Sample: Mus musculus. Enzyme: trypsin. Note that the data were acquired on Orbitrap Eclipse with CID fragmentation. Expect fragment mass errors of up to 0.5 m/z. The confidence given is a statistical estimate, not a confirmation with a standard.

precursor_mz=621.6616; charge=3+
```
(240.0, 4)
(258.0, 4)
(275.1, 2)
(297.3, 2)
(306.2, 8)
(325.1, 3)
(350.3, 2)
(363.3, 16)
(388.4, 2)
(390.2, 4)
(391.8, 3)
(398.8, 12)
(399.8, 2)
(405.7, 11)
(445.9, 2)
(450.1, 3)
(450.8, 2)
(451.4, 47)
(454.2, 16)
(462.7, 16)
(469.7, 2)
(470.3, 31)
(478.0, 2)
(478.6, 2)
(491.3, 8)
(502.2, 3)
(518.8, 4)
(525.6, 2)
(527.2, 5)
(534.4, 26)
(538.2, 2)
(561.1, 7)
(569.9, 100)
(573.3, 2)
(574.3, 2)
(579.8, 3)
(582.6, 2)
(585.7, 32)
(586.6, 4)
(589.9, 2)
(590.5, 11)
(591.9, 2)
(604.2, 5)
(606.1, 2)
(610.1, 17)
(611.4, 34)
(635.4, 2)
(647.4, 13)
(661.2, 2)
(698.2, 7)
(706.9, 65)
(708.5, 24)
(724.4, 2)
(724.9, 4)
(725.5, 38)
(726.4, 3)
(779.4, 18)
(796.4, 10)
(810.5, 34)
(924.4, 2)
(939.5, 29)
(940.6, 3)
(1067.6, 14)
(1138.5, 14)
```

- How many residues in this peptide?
  Residues: 10.

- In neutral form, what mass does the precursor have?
  1861.963 Da, calculated as (m/z − 1.00728) × 3.

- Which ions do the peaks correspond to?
  363.3,y3++
398.8,y4++
405.7,b4++
451.4,y1
462.7,y5++
470.3,b5++
491.3,b1
534.4,b6++
569.9,b7++
590.5,b2
611.4,y2
647.4,b3
706.9,b9++
708.5,y3-NH3
725.5,y3
726.4,y3 13C
779.4,y4-NH3
796.4,y4
810.5,b4
924.4,y5
939.5,b5
940.6,b5 13C
1067.6,b6

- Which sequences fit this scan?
  (tmtpro)-WVGYEQANC(cam)K(tmtpro)
Chance of being right: 0.99
Runners-up: n/a

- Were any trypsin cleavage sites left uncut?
  The peptide contains none.